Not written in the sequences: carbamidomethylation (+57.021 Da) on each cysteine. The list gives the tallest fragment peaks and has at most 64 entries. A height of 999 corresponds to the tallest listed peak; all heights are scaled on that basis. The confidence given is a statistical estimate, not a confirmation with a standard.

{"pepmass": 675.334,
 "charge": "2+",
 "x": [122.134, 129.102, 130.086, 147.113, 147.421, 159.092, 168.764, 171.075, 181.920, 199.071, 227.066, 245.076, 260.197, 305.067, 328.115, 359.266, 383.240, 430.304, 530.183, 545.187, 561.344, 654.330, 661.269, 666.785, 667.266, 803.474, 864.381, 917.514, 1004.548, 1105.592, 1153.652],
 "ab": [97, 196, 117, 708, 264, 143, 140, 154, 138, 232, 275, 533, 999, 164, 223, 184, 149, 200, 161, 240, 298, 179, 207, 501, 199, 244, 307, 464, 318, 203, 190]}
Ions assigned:
129.102: y(1)-H2O+
130.086: y(1)-NH3+
147.113: y(1)+
227.066: b(2)-H2O+
245.076: b(2)+
260.197: y(2)+
328.115: b(3)-H2O+
359.266: y(3)+
430.304: y(4)+
561.344: y(5)+
803.474: y(7)+
917.514: y(8)+
1004.548: y(9)+
1105.592: y(10)+
Candidate: EDTSNEIMAVLK [99%]
Modified residues: none | Formula: C56H96N14O22S | Measured neutral mass: 1348.653 Da

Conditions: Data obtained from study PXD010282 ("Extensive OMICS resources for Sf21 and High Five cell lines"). The study covers Spodoptera frugiperda and Trichoplusia ni. Experimental condition: strain: High Five; material: cells; extract: tryptic peptides, high pH reversed-phase prefractionated; method: MaxQuant Andromeda peak list, HCD FTMS. Protease used: trypsin. These are deconvoluted peaks, so an ion of higher charge, the precursor included, can appear at its 1+ m/z.